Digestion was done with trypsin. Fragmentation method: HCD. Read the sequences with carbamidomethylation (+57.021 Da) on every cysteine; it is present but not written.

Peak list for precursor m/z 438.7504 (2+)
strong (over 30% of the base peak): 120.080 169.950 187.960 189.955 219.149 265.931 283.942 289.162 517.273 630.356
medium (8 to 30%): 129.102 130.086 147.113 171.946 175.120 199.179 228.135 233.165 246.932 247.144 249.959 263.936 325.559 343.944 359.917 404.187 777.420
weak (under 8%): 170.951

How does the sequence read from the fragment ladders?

Precursor record: m/z 438.7504 | charge 2+ | neutral mass 875.486 Da.

Starting from water plus a proton (19.018), the y series reads from the C-terminus:
y1 175.120: +156.102 = R
y2 289.162: +114.042 = N
y3 404.187: +115.025 = D
y4 517.273: +113.086 = L/I
y5 630.356: +113.083 = L/I
y6 777.420: +147.064 = F
The whole peptide (MH+) lies 99.07 above the last y ion, matching V

Peptide matched to the spectrum: VFIIDNR, computed mass 875.487 Da. The masses do not tell L from I, so that choice is not read from the ladders.

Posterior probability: 0.99
Peak identities: y1 at 175.120; y2 at 289.162; y3 at 404.187; y4 at 517.273; y5 at 630.356; y6 at 777.420; b2 at 247.144; a2 at 219.149; imm F at 120.080